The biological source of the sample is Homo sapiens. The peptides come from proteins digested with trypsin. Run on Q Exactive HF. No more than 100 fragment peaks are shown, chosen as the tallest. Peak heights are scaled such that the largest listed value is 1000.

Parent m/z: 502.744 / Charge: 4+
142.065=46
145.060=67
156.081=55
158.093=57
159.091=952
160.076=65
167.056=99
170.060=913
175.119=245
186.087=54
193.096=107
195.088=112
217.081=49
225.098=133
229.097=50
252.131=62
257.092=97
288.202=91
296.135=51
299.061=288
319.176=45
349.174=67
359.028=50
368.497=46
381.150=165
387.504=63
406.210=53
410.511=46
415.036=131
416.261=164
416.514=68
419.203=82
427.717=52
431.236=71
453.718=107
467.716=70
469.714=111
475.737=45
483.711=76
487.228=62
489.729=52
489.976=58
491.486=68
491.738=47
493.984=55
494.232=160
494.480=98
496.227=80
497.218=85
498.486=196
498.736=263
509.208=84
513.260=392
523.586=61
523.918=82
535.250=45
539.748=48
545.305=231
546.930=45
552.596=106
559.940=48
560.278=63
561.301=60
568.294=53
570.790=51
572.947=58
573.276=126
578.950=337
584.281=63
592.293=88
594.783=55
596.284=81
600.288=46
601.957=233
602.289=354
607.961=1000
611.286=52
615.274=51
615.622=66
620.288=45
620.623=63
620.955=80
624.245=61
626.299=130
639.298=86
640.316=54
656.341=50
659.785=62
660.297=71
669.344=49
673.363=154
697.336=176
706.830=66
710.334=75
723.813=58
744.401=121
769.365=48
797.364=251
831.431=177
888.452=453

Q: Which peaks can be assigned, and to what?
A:
175.119  y1 +R
288.202  y2 +L
416.261  y3 +Q
545.305  y4 +E
673.363  y5 +Q
744.401  y6 +A
831.431  y7 +S
888.452  y8 +G
513.260  y9++ +H
559.940  y15+++
578.950  y16+++ +G
607.961  y17+++ +S
158.093  y1-NH3
656.341  y5-NH3
573.276  y10-NH3++
483.711  b9-NH3++
659.785  b13-NH3++
723.813  b14-NH3++
498.486  parent-NH3++++
159.091  imm. W
498.736  parent-NH3++++ M+1
560.278  y15+++ M+1

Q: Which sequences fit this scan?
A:
1. WSGSASRNHHGSAQEQLR - 99%

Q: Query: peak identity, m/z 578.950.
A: Ion: y16+++. m/z: 578.950. Corresponds to the last 16 residues (GSASRNHHGSAQEQLR), charge 3+.

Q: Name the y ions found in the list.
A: y1, y2, y3, y4, y5, y6, y7, y8, y9, y15, y16 and y17.

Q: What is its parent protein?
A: Filaggrin (FLG, P20930), residues 2583 to 2600.